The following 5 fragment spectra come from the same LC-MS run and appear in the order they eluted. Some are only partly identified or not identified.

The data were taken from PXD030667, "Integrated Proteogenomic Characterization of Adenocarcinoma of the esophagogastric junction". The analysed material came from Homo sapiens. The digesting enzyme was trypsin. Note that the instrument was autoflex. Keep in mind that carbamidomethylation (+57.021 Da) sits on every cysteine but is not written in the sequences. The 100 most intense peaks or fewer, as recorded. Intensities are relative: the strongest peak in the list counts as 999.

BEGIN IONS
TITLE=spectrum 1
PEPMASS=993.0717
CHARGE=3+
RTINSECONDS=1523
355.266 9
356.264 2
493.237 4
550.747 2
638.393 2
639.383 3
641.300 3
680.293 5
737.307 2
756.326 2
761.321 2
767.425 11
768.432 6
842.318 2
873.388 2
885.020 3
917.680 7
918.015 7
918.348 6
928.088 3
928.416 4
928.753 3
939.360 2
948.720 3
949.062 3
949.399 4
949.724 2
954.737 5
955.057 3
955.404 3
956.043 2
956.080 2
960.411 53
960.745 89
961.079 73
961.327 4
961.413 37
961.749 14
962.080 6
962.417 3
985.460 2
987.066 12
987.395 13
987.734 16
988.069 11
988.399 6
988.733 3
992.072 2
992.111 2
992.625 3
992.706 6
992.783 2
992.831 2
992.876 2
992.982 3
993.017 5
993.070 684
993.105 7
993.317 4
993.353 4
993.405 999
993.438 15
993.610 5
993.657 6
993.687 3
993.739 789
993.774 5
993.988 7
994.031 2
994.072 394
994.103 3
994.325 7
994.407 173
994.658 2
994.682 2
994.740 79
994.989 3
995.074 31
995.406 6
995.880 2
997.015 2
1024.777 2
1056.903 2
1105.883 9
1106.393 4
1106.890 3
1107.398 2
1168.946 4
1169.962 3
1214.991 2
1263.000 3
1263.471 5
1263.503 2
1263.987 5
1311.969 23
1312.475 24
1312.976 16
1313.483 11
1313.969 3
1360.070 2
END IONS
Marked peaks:
mz,ion
641.300,y5
756.326,y6
985.460,y8
493.237,y8++
550.747,y9++
737.307,y12++
1105.883,y17++
1263.471,y20++
1311.969,y21++
917.680,y22+++
355.266,b3
638.393,b6
767.425,b7
939.360,b15++
1168.946,b19++
1056.903,y17-H3PO4++
1263.000,y21-H3PO4++
761.321,b13-H3PO4++
960.411,prec-H3PO4+++
987.066,prec-H2O+++
993.070,prec+++
768.432,b7 iso1
918.015,y22+++ iso1
918.348,y22+++ iso2
960.745,prec-H3PO4+++ iso1
961.079,prec-H3PO4+++ iso2
961.413,prec-H3PO4+++ iso3
987.395,prec-H2O+++ iso1
987.734,prec-H2O+++ iso2
988.069,prec-H2O+++ iso3
1106.393,y17++ iso1
1106.890,y17++ iso2
1107.398,y17++ iso3
1263.503,y21-H3PO4++ iso1
1312.475,y21++ iso1
1312.976,y21++ iso2
1313.483,y21++ iso3
First choice: LLKPGEEPS(ph)EYT(ph)DEEDTKDHNKQD
Certainty: about even
Could also be: LLKPGEEPS(ph)EY(ph)TDEEDTKDHNKQD - less likely; LLKPGEEPSEY(ph)T(ph)DEEDTKDHNKQD - less likely
Protein match: Membrane-associated progesterone receptor component 2 (PGRMC2, O15173)
Measured neutral mass: 2976.193 Da

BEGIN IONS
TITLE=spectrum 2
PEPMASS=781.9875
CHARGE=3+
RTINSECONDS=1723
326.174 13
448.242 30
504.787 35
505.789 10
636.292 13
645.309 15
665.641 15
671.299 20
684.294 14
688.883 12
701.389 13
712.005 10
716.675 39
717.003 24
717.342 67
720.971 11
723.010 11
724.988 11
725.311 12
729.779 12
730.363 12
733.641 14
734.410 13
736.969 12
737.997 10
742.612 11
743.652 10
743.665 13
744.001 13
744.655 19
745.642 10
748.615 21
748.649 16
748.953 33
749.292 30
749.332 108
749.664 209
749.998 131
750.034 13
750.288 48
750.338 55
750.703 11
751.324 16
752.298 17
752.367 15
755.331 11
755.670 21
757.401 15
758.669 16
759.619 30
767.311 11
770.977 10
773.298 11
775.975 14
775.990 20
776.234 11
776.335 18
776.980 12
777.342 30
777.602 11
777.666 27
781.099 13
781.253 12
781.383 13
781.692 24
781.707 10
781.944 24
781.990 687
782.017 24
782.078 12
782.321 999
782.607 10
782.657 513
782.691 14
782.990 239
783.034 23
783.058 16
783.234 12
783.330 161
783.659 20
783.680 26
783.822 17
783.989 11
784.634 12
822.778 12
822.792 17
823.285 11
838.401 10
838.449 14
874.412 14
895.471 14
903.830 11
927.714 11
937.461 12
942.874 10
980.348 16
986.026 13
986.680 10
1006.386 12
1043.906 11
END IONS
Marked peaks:
mz,ion
701.389,y6
838.449,y7
895.471,y8
448.242,y8++
504.787,y9++
980.348,b17++
773.298,b14-H3PO4++
749.332,prec-H3PO4+++
775.990,prec-H2O+++
781.990,prec+++
749.664,prec-H3PO4+++ iso1
749.998,prec-H3PO4+++ iso2
750.338,prec-H3PO4+++ iso3
782.321,prec+++ iso1
782.657,prec+++ iso2
782.990,prec+++ iso3
First choice: TNS(ph)SDSERS(ph)PDLGHSTQIPR
Certainty: less likely
Could also be: TNSS(ph)DSERS(ph)PDLGHSTQIPR - less likely; T(ph)NSSDSERS(ph)PDLGHSTQIPR - less likely; TNSSDS(ph)ERS(ph)PDLGHSTQIPR - less likely
Measured neutral mass: 2342.941 Da

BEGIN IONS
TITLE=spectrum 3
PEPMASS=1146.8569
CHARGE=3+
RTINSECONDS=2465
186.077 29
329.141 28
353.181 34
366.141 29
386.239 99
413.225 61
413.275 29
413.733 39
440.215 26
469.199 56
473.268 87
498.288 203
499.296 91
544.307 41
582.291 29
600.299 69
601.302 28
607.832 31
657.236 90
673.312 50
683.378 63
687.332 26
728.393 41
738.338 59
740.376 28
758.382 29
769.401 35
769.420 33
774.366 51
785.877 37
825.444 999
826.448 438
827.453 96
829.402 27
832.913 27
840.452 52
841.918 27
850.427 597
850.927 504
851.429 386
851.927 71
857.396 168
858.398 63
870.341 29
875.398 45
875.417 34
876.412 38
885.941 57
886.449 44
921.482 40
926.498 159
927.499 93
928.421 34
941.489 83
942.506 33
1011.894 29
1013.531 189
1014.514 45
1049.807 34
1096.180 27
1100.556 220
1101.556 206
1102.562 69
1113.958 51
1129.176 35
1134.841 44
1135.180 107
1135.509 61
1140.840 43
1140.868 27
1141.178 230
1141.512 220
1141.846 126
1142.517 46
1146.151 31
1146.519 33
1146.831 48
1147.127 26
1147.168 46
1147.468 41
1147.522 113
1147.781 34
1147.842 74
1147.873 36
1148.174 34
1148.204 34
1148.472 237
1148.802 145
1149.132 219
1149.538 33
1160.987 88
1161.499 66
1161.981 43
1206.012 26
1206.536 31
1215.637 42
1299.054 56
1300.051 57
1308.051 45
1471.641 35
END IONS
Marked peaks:
mz,ion
386.239,y4
473.268,y5
544.307,y6
728.393,y8
825.444,y9
413.225,y9++
926.498,y10
1013.531,y11
1100.556,y12
758.382,y17++
850.427,y19++
885.941,y20++
1206.012,y26++
1300.051,y28++
498.288,b5
769.401,b8
840.452,b9
941.489,b10
841.918,y19-NH3++
1140.840,prec-H2O+++
1141.178,prec-NH3+++
353.181,internal PPSA
440.215,internal PPSAS
499.296,b5 iso1
826.448,y9 iso1
827.453,y9 iso2
850.927,y19++ iso1
851.429,y19++ iso2
851.927,y19++ iso3
886.449,y20++ iso1
927.499,y10 iso1
1101.556,y12 iso1
1102.562,y12 iso2
1141.512,prec-NH3+++ iso1
1141.846,prec-NH3+++ iso2
First choice: VGIVEPSSATSGDS(ph)DDAAPSGSGTLSSTPPSASPAAK
Certainty: more likely than not
Could also be: VGIVEPSSATS(ph)GDSDDAAPSGSGTLSSTPPSASPAAK - less likely
Protein match: Phosphofurin acidic cluster sorting protein 2 (PACS2, Q86VP3)
Measured neutral mass: 3437.549 Da

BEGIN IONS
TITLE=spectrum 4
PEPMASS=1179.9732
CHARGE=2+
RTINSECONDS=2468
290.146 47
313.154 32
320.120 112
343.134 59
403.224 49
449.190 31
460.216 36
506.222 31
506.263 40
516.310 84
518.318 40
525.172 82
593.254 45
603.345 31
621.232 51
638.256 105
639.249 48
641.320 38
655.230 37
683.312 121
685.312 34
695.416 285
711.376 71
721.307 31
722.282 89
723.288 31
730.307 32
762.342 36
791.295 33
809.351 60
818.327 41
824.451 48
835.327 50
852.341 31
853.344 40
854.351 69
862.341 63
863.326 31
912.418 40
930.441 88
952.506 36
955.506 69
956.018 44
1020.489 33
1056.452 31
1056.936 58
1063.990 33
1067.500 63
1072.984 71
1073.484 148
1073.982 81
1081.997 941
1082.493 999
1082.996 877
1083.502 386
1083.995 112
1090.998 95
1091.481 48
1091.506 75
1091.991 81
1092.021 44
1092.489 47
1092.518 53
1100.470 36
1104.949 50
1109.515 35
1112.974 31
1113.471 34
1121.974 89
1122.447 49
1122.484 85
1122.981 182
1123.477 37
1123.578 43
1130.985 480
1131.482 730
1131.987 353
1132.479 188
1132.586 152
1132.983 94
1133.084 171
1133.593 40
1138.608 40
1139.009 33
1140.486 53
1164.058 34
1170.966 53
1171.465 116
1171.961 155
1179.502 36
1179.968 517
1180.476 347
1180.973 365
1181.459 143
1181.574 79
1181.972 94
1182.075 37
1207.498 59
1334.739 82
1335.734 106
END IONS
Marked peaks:
mz,ion
290.146,y2
403.224,y3
516.310,y4
683.312,y5
1207.498,y10
1056.452,y18++
525.172,b4
638.256,b5
853.344,b7
809.351,y7-H3PO4
1109.515,y10-H3PO4
852.341,y15-H2O++
621.232,b5-NH3
721.307,b6-H2O
722.282,b6-NH3
835.327,b7-H2O
1130.985,prec-H3PO4++
1170.966,prec-H2O++
1171.465,prec-NH3++
1179.968,prec++
723.288,b6-NH3 iso1
1131.482,prec-H3PO4++ iso1
1131.987,prec-H3PO4++ iso2
1171.961,prec-NH3++ iso1
1180.476,prec++ iso1
1180.973,prec++ iso2
First choice: SCYNLTNPSDSGRGS(ph)S(ph)LLDR
Certainty: about even
Could also be: SCYNLTNPSDS(ph)GRGS(ph)SLLDR - less likely; SCYNLTNPS(ph)DSGRGS(ph)SLLDR - less likely; SCYNLTNPSDS(ph)GRGSS(ph)LLDR - less likely
Protein match: Tetratricopeptide repeat protein 7B (TTC7B, Q86TV6)
Measured neutral mass: 2357.932 Da

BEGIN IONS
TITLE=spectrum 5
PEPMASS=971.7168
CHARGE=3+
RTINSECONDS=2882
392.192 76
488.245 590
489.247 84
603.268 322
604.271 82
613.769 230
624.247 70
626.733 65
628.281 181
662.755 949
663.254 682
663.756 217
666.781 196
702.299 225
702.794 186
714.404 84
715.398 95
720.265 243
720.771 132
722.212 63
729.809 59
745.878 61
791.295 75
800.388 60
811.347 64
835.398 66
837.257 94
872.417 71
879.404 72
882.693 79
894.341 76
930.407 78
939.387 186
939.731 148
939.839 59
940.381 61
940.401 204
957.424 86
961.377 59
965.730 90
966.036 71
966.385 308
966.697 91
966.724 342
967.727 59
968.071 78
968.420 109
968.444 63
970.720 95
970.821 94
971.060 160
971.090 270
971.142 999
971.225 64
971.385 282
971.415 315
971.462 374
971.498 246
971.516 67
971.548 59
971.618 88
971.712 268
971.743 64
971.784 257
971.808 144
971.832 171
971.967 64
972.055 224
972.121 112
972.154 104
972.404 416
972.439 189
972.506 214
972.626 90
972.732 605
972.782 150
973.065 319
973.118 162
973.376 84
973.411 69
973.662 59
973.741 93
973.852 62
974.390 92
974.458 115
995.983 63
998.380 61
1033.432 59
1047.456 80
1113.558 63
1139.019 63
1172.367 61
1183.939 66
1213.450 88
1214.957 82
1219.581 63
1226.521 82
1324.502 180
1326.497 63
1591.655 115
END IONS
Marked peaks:
mz,ion
488.245,y4
603.268,y5
998.380,y8
1324.502,y11
662.755,y11++
720.265,y12++
791.295,y14++
628.281,b5
872.417,b7
666.781,b11++
702.299,b12++
1213.450,b21++
1326.497,b23++
1226.521,y11-H3PO4
613.769,y11-H3PO4++
965.730,prec-H2O+++
966.036,prec-NH3+++
489.247,y4 iso1
604.271,y5 iso1
663.254,y11++ iso1
663.756,y11++ iso2
720.771,y12++ iso1
First choice: (pyro)-QSCLRPFTEDDAADPNDS(ph)DIDPESR
Certainty: highly likely
Could also be: nothing close
Monoisotopic mass: 2912.1444 Da
Precursor error: -5.4 ppm
Matched intensity: 31%
Protein match: Phospholipid-transporting ATPase ABCA1 (ABCA1, O95477)
Measured neutral mass: 2912.129 Da
Order not fixed by the main ion series: Q1-R5, P6-F7, T8-D11, P15-D17, S18-I20, P22-E23, S24-R25